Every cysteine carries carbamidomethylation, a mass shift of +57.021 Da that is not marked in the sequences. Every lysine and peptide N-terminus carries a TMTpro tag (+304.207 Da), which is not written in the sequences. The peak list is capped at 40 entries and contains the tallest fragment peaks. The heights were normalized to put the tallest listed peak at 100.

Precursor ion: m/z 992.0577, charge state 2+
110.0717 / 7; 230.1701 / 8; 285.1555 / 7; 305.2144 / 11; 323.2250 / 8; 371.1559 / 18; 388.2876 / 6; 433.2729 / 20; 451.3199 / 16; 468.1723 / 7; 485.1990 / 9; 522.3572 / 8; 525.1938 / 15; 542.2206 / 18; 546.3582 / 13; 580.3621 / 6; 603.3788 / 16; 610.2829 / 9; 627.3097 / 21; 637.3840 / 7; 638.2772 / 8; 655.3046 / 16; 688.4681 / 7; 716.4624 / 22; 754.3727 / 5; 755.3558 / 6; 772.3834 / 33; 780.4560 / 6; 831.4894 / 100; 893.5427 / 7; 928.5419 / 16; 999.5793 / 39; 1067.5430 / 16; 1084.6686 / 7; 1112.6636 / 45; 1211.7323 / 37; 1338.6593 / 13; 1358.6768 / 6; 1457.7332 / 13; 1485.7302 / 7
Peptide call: QLGIDPALVPSGENGIV
Probability correct: 99%
Chemical formula: C82[13C]7H148N20[15N]2O28
Matched intensity: 67%
Cleavages seen: 9 of 16
Protein: Methylthioribulose-1-phosphate dehydratase (APIP, A0A9F2KWJ5)
Organism: Python bivittatus
Order taken from the database: P10-V17
Fragment assignments:
831.4894  b5
1112.6636  b8
999.5793  b7
1211.7323  b9
772.3834  y8
716.4624  b4
433.2729  b1
542.2206  int. PSGENG
371.1559  int. PSGE
928.5419  b6
603.3788  b3
546.3582  b2
305.2144  intact tag
485.1990  int. PSGEN
1084.6686  a8
285.1555  int. NGI
688.4681  a4
755.3558  y8-NH3
754.3727  y8-H2O

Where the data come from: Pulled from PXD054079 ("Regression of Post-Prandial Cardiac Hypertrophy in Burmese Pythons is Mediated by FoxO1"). The specimen is from Python bivittatus. The sample: material: heart ventricle tissue; mixed: pooled feeding timepoints (TMT multiplex). The protease used was trypsin. Source instrument: Q Exactive HF-X. The software merged each recognised isotope cluster into one peak at charge 1.